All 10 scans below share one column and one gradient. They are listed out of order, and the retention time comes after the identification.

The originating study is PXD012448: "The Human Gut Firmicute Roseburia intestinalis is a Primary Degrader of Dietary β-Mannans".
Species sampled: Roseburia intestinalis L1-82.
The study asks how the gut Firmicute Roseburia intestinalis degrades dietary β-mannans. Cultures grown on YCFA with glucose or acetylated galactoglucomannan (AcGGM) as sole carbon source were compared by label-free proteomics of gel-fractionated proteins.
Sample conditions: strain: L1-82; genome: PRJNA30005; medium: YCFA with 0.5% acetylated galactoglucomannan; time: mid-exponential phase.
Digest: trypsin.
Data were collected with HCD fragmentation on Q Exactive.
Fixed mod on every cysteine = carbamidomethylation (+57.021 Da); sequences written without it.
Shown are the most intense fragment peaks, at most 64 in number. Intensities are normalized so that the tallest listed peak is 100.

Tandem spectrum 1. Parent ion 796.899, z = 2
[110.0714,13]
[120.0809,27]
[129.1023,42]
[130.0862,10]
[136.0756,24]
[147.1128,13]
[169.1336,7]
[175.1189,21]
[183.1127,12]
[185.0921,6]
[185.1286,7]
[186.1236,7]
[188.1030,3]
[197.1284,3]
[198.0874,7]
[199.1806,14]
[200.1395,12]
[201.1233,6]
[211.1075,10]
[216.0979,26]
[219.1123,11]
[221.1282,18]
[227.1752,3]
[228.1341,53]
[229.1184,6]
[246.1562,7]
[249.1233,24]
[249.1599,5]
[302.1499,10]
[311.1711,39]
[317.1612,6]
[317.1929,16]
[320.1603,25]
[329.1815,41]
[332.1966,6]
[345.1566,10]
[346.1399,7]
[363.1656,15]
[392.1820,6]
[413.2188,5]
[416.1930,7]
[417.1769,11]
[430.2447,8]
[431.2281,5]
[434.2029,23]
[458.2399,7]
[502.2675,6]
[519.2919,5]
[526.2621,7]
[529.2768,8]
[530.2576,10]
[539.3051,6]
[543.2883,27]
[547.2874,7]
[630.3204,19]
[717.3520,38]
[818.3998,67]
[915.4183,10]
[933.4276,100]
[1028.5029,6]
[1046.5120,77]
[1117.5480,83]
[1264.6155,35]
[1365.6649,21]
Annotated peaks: [(120.0809, "Imm-F"), (175.1189, "y1"), (185.0921, "internal-SP"), (185.1286, "internal-AL"), (188.1030, "internal-NT-CO"), (198.0874, "internal-NT-H2O"), (200.1395, "a2"), (201.1233, "internal-LD-CO"), (211.1075, "b2-NH3"), (216.0979, "internal-NT"), (219.1123, "internal-FA"), (221.1282, "internal-TF-CO"), (228.1341, "b2"), (229.1184, "internal-LD"), (246.1562, "y2"), (249.1233, "internal-TF"), (302.1499, "internal-TFA-H2O"), (311.1711, "b3-H2O"), (317.1929, "y3"), (320.1603, "internal-TFA"), (329.1815, "b3"), (332.1966, "internal-FAL"), (345.1566, "internal-NTF-H2O"), (363.1656, "internal-NTF"), (434.2029, "internal-NTFA"), (458.2399, "b4-H2O"), (519.2919, "a5"), (526.2621, "y5-NH3"), (529.2768, "b5-H2O"), (530.2576, "b5-NH3"), (543.2883, "y5"), (547.2874, "b5"), (630.3204, "y6"), (717.3520, "y7"), (818.3998, "y8"), (915.4183, "y9-H2O"), (933.4276, "y9"), (1028.5029, "y10-H2O"), (1046.5120, "y10"), (1117.5480, "y11"), (1264.6155, "y12"), (1365.6649, "y13")]
Putative IDs:
1. INTFALDTSSPEAAR - secure
RT (min): 28.7

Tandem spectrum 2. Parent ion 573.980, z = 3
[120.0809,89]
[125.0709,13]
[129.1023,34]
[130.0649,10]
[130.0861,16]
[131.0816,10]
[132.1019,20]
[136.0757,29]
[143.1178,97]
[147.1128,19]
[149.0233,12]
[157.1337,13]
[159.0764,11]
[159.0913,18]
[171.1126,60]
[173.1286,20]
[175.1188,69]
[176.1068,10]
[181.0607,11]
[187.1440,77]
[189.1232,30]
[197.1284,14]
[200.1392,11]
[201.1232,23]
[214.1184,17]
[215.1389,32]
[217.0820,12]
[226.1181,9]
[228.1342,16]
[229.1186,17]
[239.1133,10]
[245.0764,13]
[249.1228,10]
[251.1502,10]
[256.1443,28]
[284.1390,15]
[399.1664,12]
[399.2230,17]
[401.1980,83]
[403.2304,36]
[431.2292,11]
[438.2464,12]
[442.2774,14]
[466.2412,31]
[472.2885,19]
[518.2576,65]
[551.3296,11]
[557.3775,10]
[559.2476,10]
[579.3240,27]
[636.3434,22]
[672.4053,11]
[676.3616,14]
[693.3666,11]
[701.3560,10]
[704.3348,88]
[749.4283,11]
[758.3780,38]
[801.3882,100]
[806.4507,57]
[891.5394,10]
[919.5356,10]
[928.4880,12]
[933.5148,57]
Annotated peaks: [(159.0913, "Imm-W"), (175.1188, "y1"), (200.1392, "a2"), (228.1342, "b2"), (399.1664, "internal-PWD"), (401.1980, "y6++"), (403.2304, "y3"), (438.2464, "a4"), (466.2412, "b4"), (518.2576, "y4"), (551.3296, "a5"), (579.3240, "b5"), (636.3434, "b6"), (704.3348, "y5"), (749.4283, "b7"), (801.3882, "y6"), (806.4507, "b8"), (891.5394, "a9"), (919.5356, "b9")]
Putative IDs:
1. LNTHIGIGIPWDLDR - secure
RT (min): 43.7

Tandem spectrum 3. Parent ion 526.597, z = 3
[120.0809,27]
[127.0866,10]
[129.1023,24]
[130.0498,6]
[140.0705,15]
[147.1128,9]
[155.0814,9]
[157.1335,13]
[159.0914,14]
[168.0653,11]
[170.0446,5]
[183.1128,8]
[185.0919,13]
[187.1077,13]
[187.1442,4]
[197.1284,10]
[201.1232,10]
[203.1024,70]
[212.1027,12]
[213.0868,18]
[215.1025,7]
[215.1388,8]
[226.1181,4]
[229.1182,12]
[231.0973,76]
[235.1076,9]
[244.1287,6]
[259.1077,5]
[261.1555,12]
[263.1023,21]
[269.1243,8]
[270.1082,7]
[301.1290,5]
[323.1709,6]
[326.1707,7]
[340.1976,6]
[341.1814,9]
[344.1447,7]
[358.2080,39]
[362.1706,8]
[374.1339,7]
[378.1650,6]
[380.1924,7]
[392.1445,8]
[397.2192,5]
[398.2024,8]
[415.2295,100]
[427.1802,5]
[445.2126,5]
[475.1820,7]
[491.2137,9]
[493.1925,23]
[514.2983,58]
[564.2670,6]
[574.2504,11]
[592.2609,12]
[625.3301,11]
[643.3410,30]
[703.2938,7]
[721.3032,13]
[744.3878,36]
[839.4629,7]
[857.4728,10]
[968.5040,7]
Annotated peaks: [(120.0809, "Imm-F"), (127.0866, "internal-GP-CO"), (129.1023, "y1-H2O"), (147.1128, "y1"), (155.0814, "internal-GP"), (187.1077, "internal-DV-CO"), (187.1442, "internal-LT-CO"), (197.1284, "internal-LT-H2O"), (201.1232, "internal-VE-CO"), (203.1024, "a2"), (212.1027, "internal-PN"), (213.0868, "b2-H2O"), (215.1025, "internal-DV"), (215.1388, "internal-LT"), (229.1182, "internal-VE"), (231.0973, "b2"), (235.1076, "internal-FD-CO"), (244.1287, "y2-NH3"), (261.1555, "y2"), (263.1023, "internal-FD"), (269.1243, "internal-GPN"), (340.1976, "y3-H2O"), (341.1814, "y3-NH3"), (344.1447, "internal-DVE"), (358.2080, "y3"), (362.1706, "internal-FDV"), (374.1339, "internal-EFD-H2O"), (378.1650, "b3"), (392.1445, "internal-EFD"), (397.2192, "y4-H2O"), (398.2024, "y4-NH3"), (415.2295, "y4"), (475.1820, "b4-H2O"), (491.2137, "internal-EFDV"), (493.1925, "b4"), (514.2983, "y5"), (564.2670, "a5"), (574.2504, "b5-H2O"), (592.2609, "b5"), (625.3301, "y6-H2O"), (643.3410, "y6"), (703.2938, "b6-H2O"), (721.3032, "b6"), (744.3878, "y7"), (839.4629, "y8-H2O"), (857.4728, "y8"), (968.5040, "y9-H2O")]
Putative IDs:
1. TEFDVELTEVGPNK - secure
RT (min): 36.1

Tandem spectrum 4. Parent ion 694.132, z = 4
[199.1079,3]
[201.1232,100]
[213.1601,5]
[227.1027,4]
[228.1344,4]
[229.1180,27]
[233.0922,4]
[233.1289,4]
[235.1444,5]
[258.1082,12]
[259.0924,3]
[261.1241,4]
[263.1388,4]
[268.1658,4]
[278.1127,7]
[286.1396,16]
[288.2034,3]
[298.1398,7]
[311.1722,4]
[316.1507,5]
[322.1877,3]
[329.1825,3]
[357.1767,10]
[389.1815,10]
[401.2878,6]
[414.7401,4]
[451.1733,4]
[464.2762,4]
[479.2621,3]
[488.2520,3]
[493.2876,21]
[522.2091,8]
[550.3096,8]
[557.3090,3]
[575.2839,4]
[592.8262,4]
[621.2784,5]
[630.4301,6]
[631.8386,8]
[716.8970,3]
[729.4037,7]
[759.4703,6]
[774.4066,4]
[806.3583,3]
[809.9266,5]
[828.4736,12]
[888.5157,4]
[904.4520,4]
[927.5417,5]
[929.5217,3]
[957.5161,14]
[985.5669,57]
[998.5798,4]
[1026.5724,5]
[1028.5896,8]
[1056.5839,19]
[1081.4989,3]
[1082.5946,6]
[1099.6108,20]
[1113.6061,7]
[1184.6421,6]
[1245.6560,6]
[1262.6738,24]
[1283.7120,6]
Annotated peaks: [(199.1079, "internal-PE-CO"), (201.1232, "a2"), (213.1601, "internal-LV"), (227.1027, "internal-PE"), (229.1180, "b2"), (235.1444, "internal-VY-CO"), (258.1082, "internal-ADA"), (259.0924, "internal-EE"), (263.1388, "internal-VY"), (268.1658, "internal-PGL"), (278.1127, "internal-YN"), (286.1396, "internal-VAD"), (288.2034, "y2"), (298.1398, "b3-H2O"), (316.1507, "b3"), (357.1767, "internal-VADA"), (401.2878, "y3"), (479.2621, "b9++"), (493.2876, "y8++"), (550.3096, "y9++"), (630.4301, "y5"), (631.8386, "y10++"), (716.8970, "y12++"), (759.4703, "y6"), (774.4066, "y13++"), (809.9266, "y14++"), (888.5157, "y7"), (929.5217, "a9"), (957.5161, "b9"), (985.5669, "y8"), (1028.5896, "a10"), (1056.5839, "b10"), (1082.5946, "y9-NH3"), (1099.6108, "y9"), (1245.6560, "y10-NH3"), (1262.6738, "y10")]
Putative IDs:
1. DLSAFRPGLVVADAVYNPEETKLLR - secure
RT (min): 49.0

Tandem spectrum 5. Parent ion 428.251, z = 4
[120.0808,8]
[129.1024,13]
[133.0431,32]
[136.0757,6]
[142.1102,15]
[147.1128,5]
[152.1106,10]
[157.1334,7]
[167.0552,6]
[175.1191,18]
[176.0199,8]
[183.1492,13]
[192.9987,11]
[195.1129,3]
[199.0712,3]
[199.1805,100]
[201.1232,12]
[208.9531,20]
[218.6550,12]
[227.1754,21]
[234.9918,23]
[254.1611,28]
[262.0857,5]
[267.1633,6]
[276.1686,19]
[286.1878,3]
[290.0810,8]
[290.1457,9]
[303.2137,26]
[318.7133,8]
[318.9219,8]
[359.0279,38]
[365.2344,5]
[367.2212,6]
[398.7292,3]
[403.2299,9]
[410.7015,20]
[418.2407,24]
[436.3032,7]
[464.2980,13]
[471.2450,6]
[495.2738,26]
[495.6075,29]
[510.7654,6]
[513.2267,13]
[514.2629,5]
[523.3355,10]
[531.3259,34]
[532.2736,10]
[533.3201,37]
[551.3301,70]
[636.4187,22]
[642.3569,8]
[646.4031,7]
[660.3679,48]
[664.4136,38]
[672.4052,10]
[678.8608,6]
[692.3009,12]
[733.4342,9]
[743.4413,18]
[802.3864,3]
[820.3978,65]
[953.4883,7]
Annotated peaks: [(129.1024, "y1-H2O"), (133.0431, "Imm-C(cam)"), (147.1128, "y1"), (152.1106, "y2++"), (199.1805, "a2"), (227.1754, "b2"), (286.1878, "y2-NH3"), (303.2137, "y2"), (410.7015, "y6++"), (418.2407, "y3"), (464.2980, "internal-LPRP"), (495.2738, "y12+++"), (495.6075, "y12+++ iso1"), (510.7654, "y8++"), (514.2629, "internal-EIDR"), (531.3259, "y4"), (551.3301, "internal-PRPIS"), (642.3569, "y5-H2O"), (660.3679, "y5"), (664.4136, "internal-PRPISI"), (802.3864, "y6-H2O"), (820.3978, "y6")]
Putative IDs:
1. LLPRPISICEIDRK - secure
RT (min): 24.6

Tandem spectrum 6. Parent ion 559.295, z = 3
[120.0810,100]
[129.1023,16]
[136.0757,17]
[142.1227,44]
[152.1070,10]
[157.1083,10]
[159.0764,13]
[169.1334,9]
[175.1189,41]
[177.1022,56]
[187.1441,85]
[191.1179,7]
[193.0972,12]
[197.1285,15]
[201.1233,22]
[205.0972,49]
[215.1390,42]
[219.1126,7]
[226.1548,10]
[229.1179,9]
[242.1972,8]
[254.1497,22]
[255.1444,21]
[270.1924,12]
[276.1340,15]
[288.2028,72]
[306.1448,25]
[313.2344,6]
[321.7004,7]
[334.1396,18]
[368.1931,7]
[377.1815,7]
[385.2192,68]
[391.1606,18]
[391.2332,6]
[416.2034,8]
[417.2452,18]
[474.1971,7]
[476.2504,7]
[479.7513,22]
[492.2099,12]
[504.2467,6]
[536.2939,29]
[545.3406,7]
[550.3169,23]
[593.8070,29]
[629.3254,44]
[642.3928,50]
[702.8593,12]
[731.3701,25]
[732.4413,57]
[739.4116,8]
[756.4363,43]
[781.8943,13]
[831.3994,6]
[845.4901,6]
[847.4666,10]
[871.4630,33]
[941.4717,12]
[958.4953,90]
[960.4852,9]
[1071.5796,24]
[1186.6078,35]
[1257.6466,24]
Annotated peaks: [(120.0810, "Imm-F"), (157.1083, "y1-H2O"), (159.0764, "internal-TG"), (175.1189, "y1"), (177.1022, "internal-GF-CO"), (187.1441, "a2"), (191.1179, "internal-FA-CO"), (197.1285, "b2-H2O"), (201.1233, "internal-LS"), (205.0972, "internal-GF"), (215.1390, "b2"), (219.1126, "internal-FA"), (226.1548, "internal-PK"), (229.1179, "internal-DL"), (254.1497, "b3-H2O"), (270.1924, "y2-H2O"), (276.1340, "internal-GFA"), (288.2028, "y2"), (306.1448, "internal-TGF"), (321.7004, "y5++"), (334.1396, "internal-FAD"), (377.1815, "internal-TGFA"), (391.1606, "internal-GFAD"), (417.2452, "y3"), (479.7513, "y8++"), (536.2939, "y9++"), (545.3406, "y4"), (593.8070, "y10++"), (629.3254, "y11++"), (642.3928, "y5"), (702.8593, "y12++"), (731.3701, "y13++"), (739.4116, "y6-NH3"), (756.4363, "y6"), (781.8943, "y14++"), (871.4630, "y7"), (941.4717, "y8-NH3"), (958.4953, "y8"), (1071.5796, "y9"), (1186.6078, "y10"), (1257.6466, "y11")]
Putative IDs:
1. ITGFADLSDNPKEIR - secure
RT (min): 25.9

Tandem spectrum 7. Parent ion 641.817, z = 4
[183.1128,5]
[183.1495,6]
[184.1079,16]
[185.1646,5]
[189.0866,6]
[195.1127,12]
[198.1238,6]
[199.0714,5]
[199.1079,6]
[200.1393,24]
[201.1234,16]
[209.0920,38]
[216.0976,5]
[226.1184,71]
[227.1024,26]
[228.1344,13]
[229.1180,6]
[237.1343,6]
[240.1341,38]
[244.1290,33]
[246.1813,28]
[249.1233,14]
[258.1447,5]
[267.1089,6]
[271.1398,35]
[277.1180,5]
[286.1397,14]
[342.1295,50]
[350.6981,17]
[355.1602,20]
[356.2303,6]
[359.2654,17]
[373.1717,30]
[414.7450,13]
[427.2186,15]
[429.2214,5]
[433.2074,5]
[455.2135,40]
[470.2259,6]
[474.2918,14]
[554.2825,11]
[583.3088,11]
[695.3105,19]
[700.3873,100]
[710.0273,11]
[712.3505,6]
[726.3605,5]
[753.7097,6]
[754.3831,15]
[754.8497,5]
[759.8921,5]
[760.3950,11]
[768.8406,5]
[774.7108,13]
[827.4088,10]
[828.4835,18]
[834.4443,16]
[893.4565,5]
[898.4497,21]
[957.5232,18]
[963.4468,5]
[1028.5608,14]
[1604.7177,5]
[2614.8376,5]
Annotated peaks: [(201.1234, "internal-DI-CO"), (216.0976, "internal-TN"), (226.1184, "b2-H2O"), (227.1024, "b2-NH3"), (229.1180, "internal-DI"), (240.1341, "internal-KE-H2O"), (244.1290, "b2"), (246.1813, "y2"), (249.1233, "internal-EF-CO"), (258.1447, "internal-KE"), (267.1089, "internal-EH"), (277.1180, "internal-EF"), (342.1295, "internal-PED"), (350.6981, "y6++"), (355.1602, "b3-H2O"), (359.2654, "y3"), (373.1717, "b3"), (414.7450, "y7++"), (455.2135, "internal-PEDI"), (470.2259, "internal-KPED"), (474.2918, "y4"), (554.2825, "internal-PEDIV"), (695.3105, "b12++"), (700.3873, "y6"), (759.8921, "y14++"), (768.8406, "b13++"), (828.4835, "y7"), (957.5232, "y8"), (1028.5608, "y9")]
Putative IDs:
1. DKEFLM(+15.99)EHGATNFAEKPEDIVK - secure
RT (min): 24.5

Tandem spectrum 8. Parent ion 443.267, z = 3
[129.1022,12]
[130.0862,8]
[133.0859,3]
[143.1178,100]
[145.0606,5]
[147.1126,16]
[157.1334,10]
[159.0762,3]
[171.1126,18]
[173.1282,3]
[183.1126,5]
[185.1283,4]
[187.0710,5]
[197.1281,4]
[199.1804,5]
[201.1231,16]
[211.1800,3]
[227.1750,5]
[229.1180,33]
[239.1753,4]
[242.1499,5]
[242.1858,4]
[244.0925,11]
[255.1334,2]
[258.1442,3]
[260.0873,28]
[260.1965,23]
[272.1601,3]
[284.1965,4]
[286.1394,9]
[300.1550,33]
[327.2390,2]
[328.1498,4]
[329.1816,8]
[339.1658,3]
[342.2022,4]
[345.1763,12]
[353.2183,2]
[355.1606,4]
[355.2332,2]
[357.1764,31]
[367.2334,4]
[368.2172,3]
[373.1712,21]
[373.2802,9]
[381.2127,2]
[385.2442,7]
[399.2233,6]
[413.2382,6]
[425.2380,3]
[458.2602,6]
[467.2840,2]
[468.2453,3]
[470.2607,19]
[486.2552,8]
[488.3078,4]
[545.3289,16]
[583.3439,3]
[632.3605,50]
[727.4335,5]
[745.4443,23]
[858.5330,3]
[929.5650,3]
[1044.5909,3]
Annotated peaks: [(129.1022, "y1-H2O"), (130.0862, "y1-NH3"), (143.1178, "a2"), (145.0606, "internal-SG"), (147.1126, "y1"), (157.1334, "internal-AI-CO"), (159.0762, "internal-DA-CO"), (171.1126, "b2"), (173.1282, "internal-LS-CO"), (183.1126, "internal-LS-H2O"), (185.1283, "internal-AI"), (187.0710, "internal-DA"), (199.1804, "internal-II-CO"), (201.1231, "internal-LS"), (227.1750, "internal-II"), (229.1180, "internal-ID"), (242.1858, "y2-H2O"), (258.1442, "internal-LSG"), (260.0873, "internal-SGD"), (260.1965, "y2"), (284.1965, "b3"), (286.1394, "internal-GDI"), (300.1550, "internal-IDA"), (342.2022, "internal-IID"), (373.1712, "internal-LSGD"), (373.2802, "y3"), (381.2127, "b4-H2O"), (385.2442, "internal-AILS"), (399.2233, "b4"), (413.2382, "internal-IIDA"), (470.2607, "b5"), (488.3078, "y4"), (545.3289, "y5"), (583.3439, "b6"), (632.3605, "y6"), (727.4335, "y7-H2O"), (745.4443, "y7"), (858.5330, "y8"), (929.5650, "y9"), (1044.5909, "y10")]
Putative IDs:
1. GIIDAILSGDILK - secure
RT (min): 69.3

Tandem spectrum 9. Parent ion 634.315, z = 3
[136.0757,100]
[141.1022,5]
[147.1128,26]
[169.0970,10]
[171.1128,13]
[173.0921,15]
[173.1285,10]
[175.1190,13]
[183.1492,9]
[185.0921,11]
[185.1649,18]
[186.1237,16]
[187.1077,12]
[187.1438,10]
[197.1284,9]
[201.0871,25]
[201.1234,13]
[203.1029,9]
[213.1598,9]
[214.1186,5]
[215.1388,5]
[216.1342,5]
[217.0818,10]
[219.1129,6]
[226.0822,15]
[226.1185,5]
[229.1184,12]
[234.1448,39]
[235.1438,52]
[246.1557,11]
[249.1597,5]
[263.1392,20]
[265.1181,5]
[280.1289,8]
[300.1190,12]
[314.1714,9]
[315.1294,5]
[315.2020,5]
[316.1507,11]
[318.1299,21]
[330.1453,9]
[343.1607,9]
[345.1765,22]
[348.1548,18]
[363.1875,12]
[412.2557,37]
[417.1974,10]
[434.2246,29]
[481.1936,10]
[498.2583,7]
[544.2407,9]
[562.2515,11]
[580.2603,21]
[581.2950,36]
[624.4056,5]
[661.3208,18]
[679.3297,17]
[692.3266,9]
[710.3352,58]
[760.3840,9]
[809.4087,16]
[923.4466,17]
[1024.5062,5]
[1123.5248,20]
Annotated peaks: [(136.0757, "Imm-Y"), (147.1128, "y1"), (171.1128, "internal-VA"), (173.0921, "y3-H2O++"), (185.0921, "internal-TT-H2O"), (186.1237, "internal-NV-CO"), (201.0871, "internal-AE"), (201.1234, "internal-VE-CO"), (203.1029, "internal-TT"), (214.1186, "internal-NV"), (216.1342, "y2-H2O"), (217.0818, "internal-TD"), (219.1129, "internal-FA"), (229.1184, "internal-VE"), (234.1448, "y2"), (235.1438, "a2"), (263.1392, "b2"), (265.1181, "internal-YT"), (300.1190, "internal-TTD-H2O"), (314.1714, "internal-DVV"), (315.1294, "internal-AEN"), (316.1507, "internal-TDV"), (318.1299, "internal-TTD"), (330.1453, "internal-EFA-H2O"), (343.1607, "internal-ENV"), (345.1765, "y3-H2O"), (348.1548, "internal-EFA"), (363.1875, "y3"), (417.1974, "y4-NH3"), (434.2246, "y4"), (481.1936, "internal-YTTD"), (562.2515, "b5-H2O"), (580.2603, "b5"), (581.2950, "y5"), (661.3208, "b6-H2O"), (679.3297, "b6"), (692.3266, "y6-H2O"), (710.3352, "y6"), (760.3840, "b7-H2O"), (809.4087, "y7"), (923.4466, "y8"), (1123.5248, "y10")]
Putative IDs:
1. VYTTDVVAENVEFAESK - secure
RT (min): 36.3

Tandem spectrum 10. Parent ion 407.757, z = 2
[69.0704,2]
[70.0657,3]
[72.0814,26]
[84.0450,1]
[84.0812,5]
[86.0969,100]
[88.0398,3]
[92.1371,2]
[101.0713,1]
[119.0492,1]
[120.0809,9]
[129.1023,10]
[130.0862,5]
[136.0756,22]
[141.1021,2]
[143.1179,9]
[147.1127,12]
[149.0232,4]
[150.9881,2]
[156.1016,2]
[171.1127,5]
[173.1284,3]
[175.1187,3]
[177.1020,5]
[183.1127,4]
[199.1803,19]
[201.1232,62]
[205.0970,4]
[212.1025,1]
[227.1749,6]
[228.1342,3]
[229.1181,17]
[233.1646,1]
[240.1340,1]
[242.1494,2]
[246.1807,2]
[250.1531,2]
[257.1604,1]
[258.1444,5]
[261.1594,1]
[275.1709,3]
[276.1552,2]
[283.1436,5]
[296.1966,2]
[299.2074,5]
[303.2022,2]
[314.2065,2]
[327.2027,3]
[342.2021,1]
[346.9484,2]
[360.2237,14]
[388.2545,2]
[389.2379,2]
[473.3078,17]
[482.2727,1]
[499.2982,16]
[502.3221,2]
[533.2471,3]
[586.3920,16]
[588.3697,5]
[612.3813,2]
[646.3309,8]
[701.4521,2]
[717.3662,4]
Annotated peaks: [(72.0814, "Imm-V"), (84.0812, "Imm-K-NH3"), (86.0969, "Imm-L/I"), (88.0398, "a1"), (129.1023, "y1-H2O"), (130.0862, "y1-NH3"), (143.1179, "internal-IG-CO"), (147.1127, "y1"), (171.1127, "internal-IG"), (199.1803, "internal-LI-CO"), (201.1232, "a2"), (227.1749, "internal-LI"), (228.1342, "internal-IGG"), (229.1181, "b2"), (246.1807, "y2"), (303.2022, "y3"), (314.2065, "a3"), (327.2027, "internal-IGGV"), (342.2021, "b3"), (360.2237, "y4"), (473.3078, "y5"), (586.3920, "y6")]
Putative IDs:
1. DLIIGGVK - secure
RT (min): 29.1